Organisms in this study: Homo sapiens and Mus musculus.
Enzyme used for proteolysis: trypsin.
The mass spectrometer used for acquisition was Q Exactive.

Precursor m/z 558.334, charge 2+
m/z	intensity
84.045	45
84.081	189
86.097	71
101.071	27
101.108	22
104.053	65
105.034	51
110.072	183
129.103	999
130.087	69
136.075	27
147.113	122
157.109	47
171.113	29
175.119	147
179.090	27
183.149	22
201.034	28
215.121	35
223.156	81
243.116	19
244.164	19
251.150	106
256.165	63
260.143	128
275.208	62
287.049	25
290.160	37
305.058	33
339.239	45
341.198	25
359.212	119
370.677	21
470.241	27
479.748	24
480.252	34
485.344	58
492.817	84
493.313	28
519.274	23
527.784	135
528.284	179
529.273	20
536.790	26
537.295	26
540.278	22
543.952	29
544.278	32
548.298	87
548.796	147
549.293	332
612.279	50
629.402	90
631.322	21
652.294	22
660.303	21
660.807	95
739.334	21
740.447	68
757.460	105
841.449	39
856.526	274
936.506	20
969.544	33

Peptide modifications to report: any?
Nope.

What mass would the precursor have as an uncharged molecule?
1114.653 Da, where the mass equals 2 times (m/z − 1.00728).

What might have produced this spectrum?
MKVQGSPLKK
Estimated confidence: firm, 99%
Alternative assignments: none found

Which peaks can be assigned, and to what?
147.11,y1 +K
275.21,y2 +K
485.34,y4 +PL
629.40,y6 +GS
757.46,y7 +Q
856.53,y8 +V
492.82,y9++ +K
260.14,b2 +MK
359.21,b3 +V
631.32,b6 +QGS
841.45,b8 +PL
969.54,b9 +K
129.10,y1-H2O
130.09,y1-NH3
243.12,b2-NH3
341.20,b3-H2O
470.24,b4-NH3
339.24,PLK internal
84.05,Q-NH3 immonium
84.08,K-NH3 immonium
86.10,L/I immonium
101.07,Q immonium
101.11,K immonium
104.05,M immonium